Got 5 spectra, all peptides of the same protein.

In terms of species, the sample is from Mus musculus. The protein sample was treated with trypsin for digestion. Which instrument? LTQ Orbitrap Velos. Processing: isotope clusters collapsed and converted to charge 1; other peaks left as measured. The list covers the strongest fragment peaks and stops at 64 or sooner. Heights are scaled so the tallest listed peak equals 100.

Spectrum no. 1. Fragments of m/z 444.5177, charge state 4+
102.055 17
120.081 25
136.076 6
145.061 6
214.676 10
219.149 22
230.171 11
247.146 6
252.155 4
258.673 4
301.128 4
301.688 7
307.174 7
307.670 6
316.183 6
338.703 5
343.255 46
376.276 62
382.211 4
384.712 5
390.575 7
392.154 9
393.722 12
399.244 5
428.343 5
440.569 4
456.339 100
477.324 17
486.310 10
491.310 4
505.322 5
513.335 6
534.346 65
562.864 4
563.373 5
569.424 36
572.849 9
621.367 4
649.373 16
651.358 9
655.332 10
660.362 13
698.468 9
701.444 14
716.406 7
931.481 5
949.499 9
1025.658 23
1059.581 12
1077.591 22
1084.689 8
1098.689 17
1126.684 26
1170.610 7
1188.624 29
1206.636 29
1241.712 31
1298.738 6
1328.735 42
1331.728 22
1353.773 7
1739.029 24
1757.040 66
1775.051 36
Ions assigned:
534.346	y(3)
376.276	y(1)
1775.051	precursor
1241.712	b(8)
1126.684	b(7)
477.324	y(2)
1098.689	a(7)
102.055	immonium E
649.373	y(4)
393.722	y(5)^2
230.171	intact tag
486.310	b(6)-H2O^2
949.499	y(6)
316.183	y(4)-H2O^2
136.076	immonium Y
1298.738	b(9)
931.481	y(6)-H2O
384.712	y(5)-H2O^2
258.673	y(3)-H2O^2
Best candidate: LILEK[+229.1629]YHDGTK[+229.1629]
How sure: firm, 99%

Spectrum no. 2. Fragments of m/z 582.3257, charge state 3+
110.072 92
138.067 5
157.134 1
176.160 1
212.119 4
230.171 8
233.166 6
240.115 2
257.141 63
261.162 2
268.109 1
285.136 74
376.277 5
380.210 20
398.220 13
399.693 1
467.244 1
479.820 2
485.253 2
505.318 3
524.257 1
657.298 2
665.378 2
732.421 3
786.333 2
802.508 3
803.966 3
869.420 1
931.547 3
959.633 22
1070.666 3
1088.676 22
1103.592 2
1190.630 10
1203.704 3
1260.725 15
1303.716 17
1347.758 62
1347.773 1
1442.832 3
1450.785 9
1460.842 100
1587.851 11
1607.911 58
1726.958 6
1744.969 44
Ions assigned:
1460.842	y(9)
110.072	immonium H
285.136	b(2)
257.141	a(2)
1347.758	y(8)
1607.911	y(10)
1744.969	precursor
959.633	y(4)
1088.676	y(5)
380.210	b(3)-H2O
1260.725	y(7)
398.220	b(3)
230.171	intact tag
233.166	int. FI-CO
376.277	y(1)
1203.704	y(6)
1442.832	y(9)-H2O
1070.666	y(5)-H2O
505.318	y(2)
657.298	b(6)
665.378	y(8)-H2O^2
485.253	b(4)
261.162	int. FI
467.244	b(4)-H2O
Best candidate: HFISGDEPK[+229.1629]EK[+229.1629]
How sure: firm, 99%

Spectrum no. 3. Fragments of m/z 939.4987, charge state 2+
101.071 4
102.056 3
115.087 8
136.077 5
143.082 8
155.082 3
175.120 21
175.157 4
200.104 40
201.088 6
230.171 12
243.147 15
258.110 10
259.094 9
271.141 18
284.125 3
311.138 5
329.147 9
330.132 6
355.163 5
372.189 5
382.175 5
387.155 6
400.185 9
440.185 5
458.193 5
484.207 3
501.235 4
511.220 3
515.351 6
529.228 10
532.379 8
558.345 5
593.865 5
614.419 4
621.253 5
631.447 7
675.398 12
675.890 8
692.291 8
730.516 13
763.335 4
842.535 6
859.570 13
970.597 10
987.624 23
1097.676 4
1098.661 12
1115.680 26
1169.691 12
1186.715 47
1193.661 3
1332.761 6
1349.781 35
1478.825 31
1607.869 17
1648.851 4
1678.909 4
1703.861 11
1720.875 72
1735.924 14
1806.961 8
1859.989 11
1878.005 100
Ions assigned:
1878.005	precursor
1186.715	y(8)
200.104	b(3)
1349.781	y(9)
1478.825	y(10)
1115.680	y(7)
987.624	y(6)
175.120	y(1)
271.141	b(4)
1607.869	y(11)
243.147	a(4)
1735.924	y(13)
730.516	y(4)
859.570	y(5)
1169.691	y(8)-NH3
675.398	y(9)^2
230.171	intact tag
1098.661	y(7)-NH3
258.110	int. QE
970.597	y(6)-NH3
529.228	b(6)
400.185	b(5)
259.094	int. EE
329.147	int. AGAE
143.082	b(2)
115.087	a(2)
532.379	y(2)
692.291	b(7)
1806.961	y(14)
631.447	y(3)
330.132	int. AEE
842.535	y(5)-NH3
1332.761	y(9)-NH3
515.351	y(2)-NH3
387.155	int. GAEE
201.088	int. AE
136.077	immonium Y
593.865	y(8)^2
558.345	y(7)^2
382.175	b(5)-H2O
372.189	a(5)
501.235	a(6)
101.071	immonium Q
1678.909	y(12)
614.419	y(3)-NH3
763.335	b(8)
1097.676	y(7)-H2O
102.056	immonium E
511.220	b(6)-H2O
Best candidate: AAGAEEYAQQEVVK[+229.1629]R
How sure: firm, 99%

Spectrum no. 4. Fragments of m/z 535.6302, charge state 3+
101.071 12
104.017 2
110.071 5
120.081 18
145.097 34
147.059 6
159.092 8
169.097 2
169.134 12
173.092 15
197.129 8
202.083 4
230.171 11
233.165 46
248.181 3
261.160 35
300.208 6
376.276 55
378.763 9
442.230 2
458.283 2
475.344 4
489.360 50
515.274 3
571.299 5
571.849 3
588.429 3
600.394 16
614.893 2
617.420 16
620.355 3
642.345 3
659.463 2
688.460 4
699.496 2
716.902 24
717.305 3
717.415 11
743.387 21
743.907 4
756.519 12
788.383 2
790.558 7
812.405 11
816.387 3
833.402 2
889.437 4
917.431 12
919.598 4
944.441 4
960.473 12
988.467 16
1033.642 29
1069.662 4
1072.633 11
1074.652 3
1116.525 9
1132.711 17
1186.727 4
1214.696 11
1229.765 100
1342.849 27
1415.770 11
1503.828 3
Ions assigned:
376.276	y(1)
489.360	y(2)
145.097	a(2)
716.902	y(9)^2
743.387	b(6)
617.420	y(3)
988.467	b(8)
600.394	y(3)-NH3
173.092	b(2)
917.431	b(7)
101.071	immonium Q
960.473	a(8)
1415.770	y(9)-NH3
230.171	intact tag
1116.525	b(9)
159.092	immonium W
571.299	int. WRLD
889.437	a(7)
743.907	y(10)-NH3^2
688.460	y(4)
515.274	b(4)
1503.828	y(10)
Best candidate: TAWRLDC[+71.0371]AQLK[+229.1629]
How sure: firm, 99%

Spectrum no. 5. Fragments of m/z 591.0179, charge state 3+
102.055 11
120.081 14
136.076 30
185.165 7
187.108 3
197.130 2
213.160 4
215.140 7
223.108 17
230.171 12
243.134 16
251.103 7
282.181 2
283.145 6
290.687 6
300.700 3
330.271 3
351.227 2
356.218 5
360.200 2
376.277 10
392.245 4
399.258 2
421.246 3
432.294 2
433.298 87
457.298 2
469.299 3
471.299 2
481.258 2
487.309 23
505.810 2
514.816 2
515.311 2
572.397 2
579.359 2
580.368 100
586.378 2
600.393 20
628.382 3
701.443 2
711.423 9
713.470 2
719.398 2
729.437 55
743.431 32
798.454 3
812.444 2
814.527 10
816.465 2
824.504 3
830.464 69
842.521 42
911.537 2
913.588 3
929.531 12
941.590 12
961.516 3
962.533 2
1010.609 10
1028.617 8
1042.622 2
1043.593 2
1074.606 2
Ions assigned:
580.368	y(3)
433.298	y(2)
830.464	y(5)
729.437	b(4)
842.521	b(5)
743.431	y(4)
136.076	immonium Y
487.309	b(2)
600.393	b(3)
223.108	int. SY-CO
243.134	int. LE
120.081	immonium F
929.531	y(6)
941.590	b(6)
230.171	intact tag
102.055	a(1)
1010.609	b(7)-H2O
376.277	y(1)
814.527	a(5)
711.423	b(4)-H2O
1028.617	b(7)
185.165	int. LV-CO
215.140	int. LE-CO
251.103	int. SY
290.687	y(3)^2
356.218	b(4)-H2O^2
213.160	int. LV
469.299	b(2)-H2O
824.504	b(5)-H2O
300.700	b(3)^2
187.108	int. VS
701.443	a(4)
471.299	b(6)^2
514.816	b(7)^2
572.397	a(3)
1042.622	y(7)
505.810	b(7)-H2O^2
Best candidate: EK[+229.1629]LELVSYFGK[+229.1629]
How sure: firm, 99%

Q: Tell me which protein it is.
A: 2',3'-cyclic-nucleotide 3'-phosphodiesterase (Cnp, P16330).

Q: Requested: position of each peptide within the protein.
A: LILEKYHDGTK (69-79), TAWRLDCAQLK (151-161), HFISGDEPKEK (224-234), EKLELVSYFGK (233-243), AAGAEEYAQQEVVKR (261-275).

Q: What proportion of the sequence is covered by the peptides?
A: 14% of the protein: 57 of 420 residues.